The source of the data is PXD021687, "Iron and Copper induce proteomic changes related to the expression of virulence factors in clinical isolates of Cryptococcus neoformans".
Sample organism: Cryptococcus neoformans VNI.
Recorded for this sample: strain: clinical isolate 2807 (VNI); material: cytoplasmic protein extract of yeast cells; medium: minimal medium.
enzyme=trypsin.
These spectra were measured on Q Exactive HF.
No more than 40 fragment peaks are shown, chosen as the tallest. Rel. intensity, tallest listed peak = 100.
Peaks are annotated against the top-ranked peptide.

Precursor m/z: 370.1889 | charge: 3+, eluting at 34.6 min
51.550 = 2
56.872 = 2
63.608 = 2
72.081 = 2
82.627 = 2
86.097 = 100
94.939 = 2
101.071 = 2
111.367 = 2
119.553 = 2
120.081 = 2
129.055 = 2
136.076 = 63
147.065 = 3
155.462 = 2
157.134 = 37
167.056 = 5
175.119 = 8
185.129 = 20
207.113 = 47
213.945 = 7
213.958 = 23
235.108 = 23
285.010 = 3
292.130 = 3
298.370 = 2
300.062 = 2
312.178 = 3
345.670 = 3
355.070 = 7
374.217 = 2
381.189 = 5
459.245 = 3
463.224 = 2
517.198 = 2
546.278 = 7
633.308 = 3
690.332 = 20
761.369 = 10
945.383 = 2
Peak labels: y1 +R (175.12), y2 +H (312.18), y3 +F (459.25), y4 +S (546.28), y5 +S (633.31), y6 +G (690.33), y6++ (345.67), y7 +A (761.37), y7++ (381.19), b2 +LA (185.13), a2 (157.13), int AY-CO (207.11), int AY (235.11), int YAG (292.13), imm L/I (86.10), imm F (120.08), imm Y (136.08)
Suggested sequence: LAYAGSSFHR (0.99)
Modifications: none
Matched intensity: 82%
From protein: Peptidyl-prolyl cis-trans isomerase D (CNAG_05932, J9VS61)
Protein positions: 52-61
Species: Cryptococcus neoformans
Order not fixed by the main ion series: L1-A2